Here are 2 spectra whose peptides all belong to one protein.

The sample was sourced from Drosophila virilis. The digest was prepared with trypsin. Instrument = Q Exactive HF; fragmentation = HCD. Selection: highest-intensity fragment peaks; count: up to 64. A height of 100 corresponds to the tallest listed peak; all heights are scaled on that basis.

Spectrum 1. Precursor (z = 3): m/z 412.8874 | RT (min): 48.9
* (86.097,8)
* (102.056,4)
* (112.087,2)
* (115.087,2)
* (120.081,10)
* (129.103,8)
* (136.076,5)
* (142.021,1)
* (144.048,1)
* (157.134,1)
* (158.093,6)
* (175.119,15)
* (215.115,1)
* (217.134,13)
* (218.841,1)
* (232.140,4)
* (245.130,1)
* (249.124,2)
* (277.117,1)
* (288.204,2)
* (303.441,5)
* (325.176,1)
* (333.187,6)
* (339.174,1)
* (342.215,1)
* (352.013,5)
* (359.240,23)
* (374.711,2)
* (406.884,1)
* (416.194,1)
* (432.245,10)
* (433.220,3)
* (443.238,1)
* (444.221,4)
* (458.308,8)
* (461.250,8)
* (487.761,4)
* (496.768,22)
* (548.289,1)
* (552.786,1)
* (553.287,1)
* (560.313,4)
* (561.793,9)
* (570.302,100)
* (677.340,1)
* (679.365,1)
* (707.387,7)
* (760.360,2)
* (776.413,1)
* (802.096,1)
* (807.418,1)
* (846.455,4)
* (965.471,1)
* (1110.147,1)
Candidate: PFERFVQTGR
Assignment confidence: 99%
Alternatives: none
Marked peaks:
* 570.302 = y9^2+
* 496.768 = y8^2+
* 175.119 = y1
* 217.134 = a2
* 432.245 = y7^2+
* 120.081 = immonium F
* 561.793 = y9-NH3^2+
* 461.250 = y4
* 707.387 = y6
* 333.187 = y3
* 158.093 = y1-NH3
* 102.056 = immonium E
* 487.761 = y8-H2O^2+
* 560.313 = y5
* 232.140 = y2
* 444.221 = y4-NH3
* 846.455 = y7-NH3
* 433.220 = int FER
* 249.124 = int FE-CO
* 112.087 = immonium R-NH3
* 277.117 = int FE
* 443.238 = y4-H2O
* 339.174 = b5^2+
* 245.130 = b2
* 776.413 = b6
* 677.340 = b5
* 215.115 = y2-NH3
* 406.884 = precursor-H2O^3+

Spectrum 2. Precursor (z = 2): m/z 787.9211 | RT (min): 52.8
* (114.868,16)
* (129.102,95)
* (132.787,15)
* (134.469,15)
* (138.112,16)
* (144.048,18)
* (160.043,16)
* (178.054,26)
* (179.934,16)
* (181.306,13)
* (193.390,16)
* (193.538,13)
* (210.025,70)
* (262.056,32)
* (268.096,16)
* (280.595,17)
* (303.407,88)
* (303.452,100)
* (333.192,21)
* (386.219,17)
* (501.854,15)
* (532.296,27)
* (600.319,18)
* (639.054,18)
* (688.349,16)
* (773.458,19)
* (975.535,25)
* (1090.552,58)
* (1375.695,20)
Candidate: KAWVDSDLKAQWK
Assignment confidence: 99%
Alternatives: none
Marked peaks:
* 129.102 = y1-H2O
* 1090.552 = y9
* 532.296 = y4
* 975.535 = y8
* 333.192 = y2
* 1375.695 = y11
* 773.458 = y6
* 600.319 = b5
* 386.219 = b3
* 688.349 = y11^2+

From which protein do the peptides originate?
Large ribosomal subunit protein eL14 (RpL14, Q95ZE8).

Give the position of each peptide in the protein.
PFERFVQTGR (2-11), KAWVDSDLKAQWK (75-87).

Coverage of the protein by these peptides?
14% of the sequence (23 out of 160 residues).